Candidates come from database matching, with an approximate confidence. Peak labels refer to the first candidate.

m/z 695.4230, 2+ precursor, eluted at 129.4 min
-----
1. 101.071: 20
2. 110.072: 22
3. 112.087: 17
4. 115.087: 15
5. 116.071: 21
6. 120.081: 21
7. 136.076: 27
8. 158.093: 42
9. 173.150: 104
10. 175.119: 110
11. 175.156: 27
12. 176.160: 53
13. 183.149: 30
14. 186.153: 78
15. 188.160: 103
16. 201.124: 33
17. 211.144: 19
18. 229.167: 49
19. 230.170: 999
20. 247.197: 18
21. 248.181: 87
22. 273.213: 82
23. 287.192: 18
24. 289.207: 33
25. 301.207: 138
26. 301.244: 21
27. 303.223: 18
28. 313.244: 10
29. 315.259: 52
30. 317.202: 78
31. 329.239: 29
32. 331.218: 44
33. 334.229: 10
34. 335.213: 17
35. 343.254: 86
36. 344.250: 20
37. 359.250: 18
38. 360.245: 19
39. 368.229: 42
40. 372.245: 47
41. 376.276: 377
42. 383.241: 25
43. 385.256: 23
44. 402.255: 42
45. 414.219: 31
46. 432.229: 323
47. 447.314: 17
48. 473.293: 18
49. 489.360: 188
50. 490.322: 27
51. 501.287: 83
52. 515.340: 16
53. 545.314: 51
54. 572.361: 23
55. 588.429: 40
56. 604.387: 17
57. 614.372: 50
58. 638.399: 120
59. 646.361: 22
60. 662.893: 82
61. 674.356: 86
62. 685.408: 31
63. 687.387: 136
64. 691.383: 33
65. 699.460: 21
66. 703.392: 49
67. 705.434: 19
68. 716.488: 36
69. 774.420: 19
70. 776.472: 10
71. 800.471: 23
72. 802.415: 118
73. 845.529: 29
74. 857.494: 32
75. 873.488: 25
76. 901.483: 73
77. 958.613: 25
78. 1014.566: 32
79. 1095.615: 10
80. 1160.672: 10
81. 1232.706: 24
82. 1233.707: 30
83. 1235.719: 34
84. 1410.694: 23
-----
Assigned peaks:
  376.28 y(1)+ +K[+229.1629]
  489.36 y(2)+ +L
  588.43 y(3)+ +V
  716.49 y(4)+ +Q
  845.53 y(5)+ +E
  958.61 y(6)+ +I
  317.20 b(1)+ +[+229.1629]-S
  432.23 b(2)+ +D
  545.31 b(3)+ +I
  674.36 b(4)+ +E
  802.42 b(5)+ +Q
  901.48 b(6)+ +V
  1014.57 b(7)+ +L
  359.25 y(1)-NH3+
  699.46 y(4)-NH3+
  414.22 b(2)-H2O+
  289.21 a(1)+
  646.36 a(4)+
  774.42 a(5)+
  873.49 a(6)+
  101.07 Q immonium
  230.17 tag ion
Leading candidate: [+229.1629]-SDIEQVLK[+229.1629] (prob. 0.99)
Modified residues: a TMT 6/10/11-plex tag on the N-terminus and a TMT 6/10/11-plex tag on K8
Molecular formula: C56[13C]8H110N12[15N]2O19
Theoretical neutral mass: 1388.8281 Da
Bond coverage: 7 of 7
Neutral mass: 1388.831 Da
Probably mixed in: [+229.1629]-AAELASELK[+229.1629], charge 2, m/z 695.42; its peaks: b(2)+ 372.25, b(3)+ 501.29, b(4)+ 614.37, b(5)+ 685.41, y(4)+ 705.43, y(5)+ 776.47

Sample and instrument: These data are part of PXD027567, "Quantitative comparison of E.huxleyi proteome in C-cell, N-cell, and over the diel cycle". Origin (species): Emiliania huxleyi. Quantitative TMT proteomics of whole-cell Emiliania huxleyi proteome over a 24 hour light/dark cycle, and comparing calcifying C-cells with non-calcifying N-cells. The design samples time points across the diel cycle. Digestion protease: trypsin. The mass spectrometer used was Q Exactive HF, with HCD as the fragmentation method.